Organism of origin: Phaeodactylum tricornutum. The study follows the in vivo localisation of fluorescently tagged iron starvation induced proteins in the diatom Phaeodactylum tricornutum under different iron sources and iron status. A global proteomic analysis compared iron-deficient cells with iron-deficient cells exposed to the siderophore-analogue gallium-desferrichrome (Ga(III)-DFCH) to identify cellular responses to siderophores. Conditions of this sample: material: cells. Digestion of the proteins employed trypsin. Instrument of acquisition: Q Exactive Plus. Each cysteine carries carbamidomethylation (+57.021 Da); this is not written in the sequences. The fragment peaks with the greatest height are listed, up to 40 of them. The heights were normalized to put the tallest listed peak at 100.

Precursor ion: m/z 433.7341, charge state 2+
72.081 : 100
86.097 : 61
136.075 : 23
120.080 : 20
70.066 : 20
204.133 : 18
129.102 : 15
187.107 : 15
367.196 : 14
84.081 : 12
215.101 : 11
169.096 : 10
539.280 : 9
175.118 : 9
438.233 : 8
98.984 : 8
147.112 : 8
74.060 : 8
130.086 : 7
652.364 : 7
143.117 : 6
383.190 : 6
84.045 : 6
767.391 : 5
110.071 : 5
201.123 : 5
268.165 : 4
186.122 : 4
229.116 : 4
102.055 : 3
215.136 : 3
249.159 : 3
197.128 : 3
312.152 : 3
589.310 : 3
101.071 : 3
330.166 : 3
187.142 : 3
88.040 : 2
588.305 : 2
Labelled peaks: 147.112 y1; 204.133 y2; 367.196 y3; 438.233 y4; 539.280 y5; 652.364 y6; 767.391 y7; 215.101 b2; 129.102 y1-H2O; 130.086 y1-NH3; 186.122 y2-H2O; 187.107 a2; 187.142 internal LT-CO; 197.128 internal LT-H2O; 201.123 internal DL-CO; 215.136 internal LT; 229.116 internal DL; 312.152 internal DLT-H2O; 330.166 internal DLT; 72.081 Imm-V; 74.060 Imm-T; 84.081 Imm-K-NH3; 86.097 Imm-L/I; 88.040 Imm-D; 136.075 Imm-Y
Proposed sequence: VDLTAYGK
Estimated confidence: firm, 99%
Alternatives: none
Modified residues: none; Chemical formula: C39H63N9O13; Monoisotopic mass: 865.4545 Da; Explained intensity: 76%; Cleavages seen: 7 of 7; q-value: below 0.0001; Order taken from the database: none